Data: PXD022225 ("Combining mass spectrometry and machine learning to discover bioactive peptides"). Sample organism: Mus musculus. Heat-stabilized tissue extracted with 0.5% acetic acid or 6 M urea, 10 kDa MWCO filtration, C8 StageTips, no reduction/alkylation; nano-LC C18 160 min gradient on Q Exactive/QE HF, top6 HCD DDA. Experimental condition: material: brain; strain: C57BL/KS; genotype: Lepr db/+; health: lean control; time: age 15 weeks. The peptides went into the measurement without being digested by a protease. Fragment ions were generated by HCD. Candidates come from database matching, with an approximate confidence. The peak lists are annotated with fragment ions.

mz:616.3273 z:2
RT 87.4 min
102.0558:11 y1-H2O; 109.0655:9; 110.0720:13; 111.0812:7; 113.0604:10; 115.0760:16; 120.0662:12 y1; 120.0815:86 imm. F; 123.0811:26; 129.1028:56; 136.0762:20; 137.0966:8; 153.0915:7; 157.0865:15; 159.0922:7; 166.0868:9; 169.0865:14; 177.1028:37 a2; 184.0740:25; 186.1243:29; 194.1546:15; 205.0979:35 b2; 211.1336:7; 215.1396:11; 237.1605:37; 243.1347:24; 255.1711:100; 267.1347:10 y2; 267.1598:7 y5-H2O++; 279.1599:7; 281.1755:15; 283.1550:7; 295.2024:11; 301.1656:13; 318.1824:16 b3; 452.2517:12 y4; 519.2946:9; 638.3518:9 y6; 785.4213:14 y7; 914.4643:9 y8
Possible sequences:
1. GFLEFSVGKFT (secure)
Molecular formula: C60H86N12O16 | Theoretical neutral mass: 1230.6285 Da | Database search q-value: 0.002 | From protein: Transmembrane 7 superfamily member 3 (Tm7sf3, Q9CRG1) | Protein positions: 26-36 | Protein's organism: Mus musculus | Measured neutral mass: 1230.640 Da